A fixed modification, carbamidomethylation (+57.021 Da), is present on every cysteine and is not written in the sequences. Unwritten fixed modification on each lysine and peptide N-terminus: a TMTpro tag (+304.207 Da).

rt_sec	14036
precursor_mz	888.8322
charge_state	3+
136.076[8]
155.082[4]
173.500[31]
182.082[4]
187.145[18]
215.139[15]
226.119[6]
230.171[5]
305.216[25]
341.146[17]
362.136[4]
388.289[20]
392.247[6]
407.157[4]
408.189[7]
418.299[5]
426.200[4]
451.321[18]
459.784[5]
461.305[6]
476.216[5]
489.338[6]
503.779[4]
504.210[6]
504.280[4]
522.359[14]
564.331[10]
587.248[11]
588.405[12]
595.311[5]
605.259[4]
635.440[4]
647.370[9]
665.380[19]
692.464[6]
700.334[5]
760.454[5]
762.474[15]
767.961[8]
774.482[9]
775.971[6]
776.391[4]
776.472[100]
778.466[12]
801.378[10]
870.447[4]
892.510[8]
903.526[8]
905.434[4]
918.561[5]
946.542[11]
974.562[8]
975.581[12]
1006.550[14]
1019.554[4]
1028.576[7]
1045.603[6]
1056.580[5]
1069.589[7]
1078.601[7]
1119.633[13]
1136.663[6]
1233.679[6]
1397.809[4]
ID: STATINNIKPGADYTITLY
Confidence: high
Modifications: only the fixed ones; Formula: C108[13C]14H196N24[15N]4O37; Theoretical neutral mass: 2663.4667 Da; Precursor error: +3.0 ppm; Explained intensity: 50%; Bond coverage: 11 of 18; Source protein: Fibronectin (Fn1, P11276); Location: 1591-1609; Species: Mus musculus; Peptide ends: one end was not made by the enzyme; Order taken from the database: T2-A3, P10-D13, Y14-T15, I16-L18
Assigned peaks: 182.082 (y1), 392.247 (b1), 564.331 (b3), 665.380 (b4), 778.466 (b5), 892.510 (b6), 1006.550 (b7), 1119.633 (b8), 776.472 (b9++), 946.542 (b13++), 1078.601 (b15++), 647.370 (b4-H2O), 760.454 (b5-H2O), 767.961 (b9-NH3++), 1019.554 (b14-NH3++), 1069.589 (b15-H2O++), 1233.679 (b18-NH3++), 226.119 (internal PGA), 341.146 (internal PGAD), 407.157 (internal GADY), 504.210 (internal PGADY), 605.259 (internal PGADYT), 774.482 (internal NNIK), 136.076 (immonium Y), 305.216 (whole tag)

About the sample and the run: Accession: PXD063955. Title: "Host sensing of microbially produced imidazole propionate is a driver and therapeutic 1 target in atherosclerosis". Organism(s): Mus musculus. For digestion, trypsin was used. Which instrument and fragmentation? Orbitrap Fusion and HCD.